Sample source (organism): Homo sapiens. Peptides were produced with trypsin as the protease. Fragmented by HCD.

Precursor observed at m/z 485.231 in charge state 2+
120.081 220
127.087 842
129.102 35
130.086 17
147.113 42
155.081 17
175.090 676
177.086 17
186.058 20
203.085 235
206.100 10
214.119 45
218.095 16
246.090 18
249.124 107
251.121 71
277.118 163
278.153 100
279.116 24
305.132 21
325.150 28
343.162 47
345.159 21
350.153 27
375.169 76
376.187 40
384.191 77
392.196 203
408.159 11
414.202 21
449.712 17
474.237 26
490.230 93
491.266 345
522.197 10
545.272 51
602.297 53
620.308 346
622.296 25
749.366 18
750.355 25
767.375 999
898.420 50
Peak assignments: [(120.081, "F immonium"), (129.102, "y1-H2O"), (130.086, "y1-NH3"), (147.113, "y1"), (175.090, "a2"), (203.085, "b2"), (214.119, "int(VN)"), (218.095, "int(NM-CO)"), (246.090, "int(NM)"), (249.124, "int(FE-CO)"), (251.121, "int(MF-CO)"), (277.118, "int(FE)"), (278.153, "y2"), (279.116, "int(MF)"), (325.150, "int(EVN-H2O)"), (343.162, "int(EVN)"), (345.159, "int(VNM)"), (350.153, "b3"), (375.169, "y3-NH3"), (376.187, "int(FEV)"), (384.191, "y6++"), (392.196, "y3"), (408.159, "int(MFE)"), (449.712, "y7++"), (474.237, "y4-NH3"), (490.230, "int(FEVN)"), (491.266, "y4"), (602.297, "y5-H2O"), (620.308, "y5"), (749.366, "y6-H2O"), (750.355, "y6-NH3"), (767.375, "y6"), (898.420, "y7")]
Top candidate: AMFEVNMK (very high)
PTMs: none; Calculated mass: 968.4460 Da; Share of listed intensity explained: 80%; Cleavages seen: 7 of 7; Source protein: Kelch repeat and BTB domain-containing protein 3 (KBTBD3, Q8NAB2); Position in protein: 79-86; Precursor neutral mass: 968.447 Da